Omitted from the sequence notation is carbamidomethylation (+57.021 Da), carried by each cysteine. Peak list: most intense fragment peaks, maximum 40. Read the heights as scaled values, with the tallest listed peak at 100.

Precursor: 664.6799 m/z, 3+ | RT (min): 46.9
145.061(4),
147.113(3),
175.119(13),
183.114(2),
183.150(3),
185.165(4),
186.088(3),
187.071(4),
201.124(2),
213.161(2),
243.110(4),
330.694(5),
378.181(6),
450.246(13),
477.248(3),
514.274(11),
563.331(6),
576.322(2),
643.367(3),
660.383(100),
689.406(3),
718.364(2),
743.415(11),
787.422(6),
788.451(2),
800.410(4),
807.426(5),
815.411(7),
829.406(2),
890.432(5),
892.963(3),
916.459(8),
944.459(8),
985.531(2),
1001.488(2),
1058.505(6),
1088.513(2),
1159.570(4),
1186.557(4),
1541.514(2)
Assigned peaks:
147.113 y1
378.181 y3
477.248 y4
576.322 y5
689.406 y6
890.432 b8
201.124 y2-NH3
450.246 y8-H2O 2+
1058.505 b10-NH3
1186.557 b11-H2O
ID: IREYAAGENAEVIVVCAK
P(correct): 90%
Modified residues: only the fixed ones
Chemical formula: C86H142N24O28S
Theoretical neutral mass: 1991.0146 Da
Precursor mass error: +1.6 ppm
Explained intensity: 17%
Bonds covered: 6 of 17

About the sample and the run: Recorded for this sample: organism: Bacillus sp. Cleaved with trypsin.